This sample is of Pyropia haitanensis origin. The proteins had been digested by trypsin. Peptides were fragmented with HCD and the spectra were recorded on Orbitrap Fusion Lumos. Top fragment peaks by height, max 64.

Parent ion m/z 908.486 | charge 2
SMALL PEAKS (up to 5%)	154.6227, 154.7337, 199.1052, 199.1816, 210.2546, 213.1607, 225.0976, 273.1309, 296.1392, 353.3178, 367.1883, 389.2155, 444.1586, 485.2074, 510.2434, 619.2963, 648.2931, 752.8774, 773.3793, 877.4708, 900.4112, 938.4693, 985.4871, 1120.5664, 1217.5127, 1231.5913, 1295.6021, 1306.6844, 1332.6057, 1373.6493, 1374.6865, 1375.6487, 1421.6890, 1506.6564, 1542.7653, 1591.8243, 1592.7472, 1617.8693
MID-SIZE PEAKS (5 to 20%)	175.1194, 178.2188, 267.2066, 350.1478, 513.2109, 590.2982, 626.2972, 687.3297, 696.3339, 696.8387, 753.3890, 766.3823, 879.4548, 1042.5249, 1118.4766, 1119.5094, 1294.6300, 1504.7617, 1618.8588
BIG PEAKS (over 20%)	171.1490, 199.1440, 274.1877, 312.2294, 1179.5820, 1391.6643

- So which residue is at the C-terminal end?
  That is arginine (R).

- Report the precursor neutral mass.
  Result 1814.957 Da; calc: (m/z − 1.00728) × 2.

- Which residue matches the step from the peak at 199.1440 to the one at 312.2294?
  Taking the difference yields 113.0854, in agreement with leucine or isoleucine (L/I), residue mass 113.0841.

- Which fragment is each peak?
  1391.66 [y_11], 199.14 [b_2], 274.19 [y_2], 312.23 [b_3], 1179.58 [y_9], 171.15 [a_2], 1042.52 [y_8], 879.45 [y_7], 696.84 [y_11++ isotope], 766.38 [y_6], 696.33 [y_11++], 513.21 [int(PDHY)], 350.15 [int(PDH)], 1504.76 [y_12], 590.30 [y_9++], 626.30 [int(PDHYI)], 175.12 [y_1], 687.33 [y_11-H2O++], 752.88 [y_12++], 389.22 [y_3], 1373.65 [y_11-H2O], 213.16 [int(VI)]

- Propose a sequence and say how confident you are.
  VVIIPDHYIFTEDVR (high)

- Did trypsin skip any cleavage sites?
  It has none.

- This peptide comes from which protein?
  Uncharacterized protein (I4F81_005985, A0ACC3BZZ0, Pyropia yezoensis), residues 129 to 143.

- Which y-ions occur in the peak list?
  y1, y2, y3, y6, y7, y8, y9, y11 and y12.